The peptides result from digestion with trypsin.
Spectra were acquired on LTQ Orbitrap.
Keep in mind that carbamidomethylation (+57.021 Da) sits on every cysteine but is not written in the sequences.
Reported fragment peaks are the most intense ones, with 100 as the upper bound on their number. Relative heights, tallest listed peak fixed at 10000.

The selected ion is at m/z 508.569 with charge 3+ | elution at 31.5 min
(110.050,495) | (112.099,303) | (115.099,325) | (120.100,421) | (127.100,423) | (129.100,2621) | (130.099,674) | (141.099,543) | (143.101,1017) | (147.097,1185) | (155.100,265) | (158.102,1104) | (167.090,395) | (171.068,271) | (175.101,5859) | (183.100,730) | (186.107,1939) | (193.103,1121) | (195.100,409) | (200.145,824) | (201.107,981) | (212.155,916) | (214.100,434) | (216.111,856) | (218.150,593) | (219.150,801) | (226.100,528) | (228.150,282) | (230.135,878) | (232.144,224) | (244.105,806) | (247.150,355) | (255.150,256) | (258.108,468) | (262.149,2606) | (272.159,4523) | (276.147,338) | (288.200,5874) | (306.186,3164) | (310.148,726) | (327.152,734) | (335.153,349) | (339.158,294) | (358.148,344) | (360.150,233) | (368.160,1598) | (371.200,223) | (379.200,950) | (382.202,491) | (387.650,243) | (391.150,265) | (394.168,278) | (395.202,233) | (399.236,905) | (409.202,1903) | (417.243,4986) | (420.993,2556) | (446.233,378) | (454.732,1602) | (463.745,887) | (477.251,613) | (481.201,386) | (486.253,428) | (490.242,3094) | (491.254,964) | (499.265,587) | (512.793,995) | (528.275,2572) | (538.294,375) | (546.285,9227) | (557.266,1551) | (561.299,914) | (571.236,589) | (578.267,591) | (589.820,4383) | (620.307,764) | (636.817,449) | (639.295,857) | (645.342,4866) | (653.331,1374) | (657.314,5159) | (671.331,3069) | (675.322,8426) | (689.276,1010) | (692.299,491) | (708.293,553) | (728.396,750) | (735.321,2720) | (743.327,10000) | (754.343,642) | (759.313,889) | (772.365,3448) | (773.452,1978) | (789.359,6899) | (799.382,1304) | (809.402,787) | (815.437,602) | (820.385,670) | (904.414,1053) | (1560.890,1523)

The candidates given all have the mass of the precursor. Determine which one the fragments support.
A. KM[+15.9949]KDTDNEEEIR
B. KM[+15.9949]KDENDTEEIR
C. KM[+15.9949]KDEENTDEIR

Which one? A, KM[+15.9949]KDTDNEEEIR. Matched ions (b and y): 8 for A, 3 for B and 2 for C.

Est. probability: 0.99
Matched peaks: y2 +IR at 288.200, y3 +E at 417.243, y4 +E at 546.285, y5 +E at 675.322, y6 +N at 789.359, y7 +D at 904.414, b5 at 620.307, b6 +D at 735.321, b6^2 at 368.160, y3-H2O at 399.236, y4-H2O at 528.275, y5-H2O at 657.314, b6-CH4SO at 671.331, b8-NH3^2 at 481.201